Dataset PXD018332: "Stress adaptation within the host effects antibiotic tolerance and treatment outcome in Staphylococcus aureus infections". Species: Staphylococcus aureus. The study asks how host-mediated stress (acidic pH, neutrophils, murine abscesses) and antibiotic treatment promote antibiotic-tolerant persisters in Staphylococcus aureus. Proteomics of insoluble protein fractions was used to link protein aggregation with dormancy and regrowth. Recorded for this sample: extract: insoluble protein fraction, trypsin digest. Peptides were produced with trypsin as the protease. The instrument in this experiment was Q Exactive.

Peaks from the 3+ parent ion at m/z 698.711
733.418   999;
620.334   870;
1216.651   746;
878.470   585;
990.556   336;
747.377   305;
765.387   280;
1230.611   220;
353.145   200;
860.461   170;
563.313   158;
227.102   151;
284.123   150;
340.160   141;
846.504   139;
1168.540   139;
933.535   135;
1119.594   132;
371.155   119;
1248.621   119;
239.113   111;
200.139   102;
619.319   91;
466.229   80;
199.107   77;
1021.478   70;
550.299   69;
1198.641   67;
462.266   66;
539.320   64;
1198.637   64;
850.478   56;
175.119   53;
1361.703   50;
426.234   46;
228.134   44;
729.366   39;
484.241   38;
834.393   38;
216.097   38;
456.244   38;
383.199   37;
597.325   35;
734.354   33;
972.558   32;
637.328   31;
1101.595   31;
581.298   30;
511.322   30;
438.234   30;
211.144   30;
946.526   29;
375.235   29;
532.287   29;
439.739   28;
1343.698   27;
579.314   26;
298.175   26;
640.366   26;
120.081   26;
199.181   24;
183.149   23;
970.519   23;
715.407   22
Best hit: THTPLSQLPEGSIIGTSSLR
Match probability: 0.99
Chemical formula: C90H152N26O31
Calculated mass: 2093.1117 Da
Bond coverage: 16 of 19
Protein match: Porphobilinogen deaminase (hemC, P64340)
Fragment assignments: y1 at 175.119, y3 at 375.235, y4 at 462.266, y5 at 563.313, y6 at 620.334, y7 at 733.418, y8 at 846.504, y9 at 933.535, y10 at 990.556, y11 at 1119.594, y12 at 1216.651, b2 at 239.113, b3 at 340.160, b5 at 550.299, b6 at 637.328, b7 at 765.387, b7(2+) at 383.199, b8 at 878.470, b8(2+) at 439.739, b11(2+) at 581.298, b12 at 1248.621, b13 at 1361.703, y7-18 at 715.407, y11-18 at 1101.595, y12-18 at 1198.641, b5-18 at 532.287, b6-18 at 619.319, b7-18 at 747.377, b12-18 at 1230.611, b13-18 at 1343.698, a8 at 850.478, internal PL-28 at 183.149, internal TP at 199.107, internal PL at 211.144, internal SQ at 216.097, internal PE at 227.102, internal PEG at 284.123, internal PLS at 298.175, internal PEGS at 371.155, internal PLSQ at 426.234, internal PEGSI at 484.241, internal PLSQL at 539.320, internal PEGSII at 597.325